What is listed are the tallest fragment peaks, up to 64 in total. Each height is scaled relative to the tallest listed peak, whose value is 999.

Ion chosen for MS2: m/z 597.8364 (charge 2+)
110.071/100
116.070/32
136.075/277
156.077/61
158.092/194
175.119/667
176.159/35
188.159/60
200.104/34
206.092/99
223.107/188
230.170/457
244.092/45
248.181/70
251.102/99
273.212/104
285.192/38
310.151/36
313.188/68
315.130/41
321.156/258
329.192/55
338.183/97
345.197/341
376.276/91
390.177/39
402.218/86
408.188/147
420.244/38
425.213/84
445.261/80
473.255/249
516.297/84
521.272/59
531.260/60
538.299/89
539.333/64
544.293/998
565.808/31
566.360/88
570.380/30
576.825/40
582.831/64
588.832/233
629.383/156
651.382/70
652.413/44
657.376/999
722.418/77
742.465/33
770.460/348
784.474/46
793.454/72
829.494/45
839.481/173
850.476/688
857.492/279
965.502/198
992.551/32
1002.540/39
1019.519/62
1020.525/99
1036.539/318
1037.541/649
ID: [+229.1629]-DGAAILSYR
Conf.: very strong, 99%
Molecular formula: C50[13C]4H88N13[15N]O16; Calculated monoisotopic mass: 1193.6607 Da; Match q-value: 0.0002
Interpreted peaks: 175.119 -> y1, 338.183 -> y2, 425.213 -> y3, 538.299 -> y4, 651.382 -> y5, 722.418 -> y6, 793.454 -> y7, 850.476 -> y8, 345.197 -> b1, 402.218 -> b2, 473.255 -> b3, 544.293 -> b4, 657.376 -> b5, 770.460 -> b6, 857.492 -> b7, 158.092 -> y1-NH3, 321.156 -> y2-NH3, 408.188 -> y3-NH3, 521.272 -> y4-NH3, 839.481 -> b7-H2O, 1002.540 -> b8-H2O, 445.261 -> a3, 516.297 -> a4, 629.383 -> a5, 742.465 -> a6, 829.494 -> a7, 588.832 -> parent-H2O²⁺, 200.104 -> int GAA, 223.107 -> int SY-CO, 251.102 -> int SY, 313.188 -> int GAAI, 136.075 -> immonium Y, 230.170 -> whole tag

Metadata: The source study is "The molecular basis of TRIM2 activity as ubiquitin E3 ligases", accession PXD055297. The study's record names Homo sapiens and Mus musculus. Recorded for this sample: method: TMT isobaric labelling, high pH reversed-phase fractionation, nanoLC-MS/MS DDA; fraction: fraction 10. Digestion: trypsin. The data were collected using HCD fragmentation.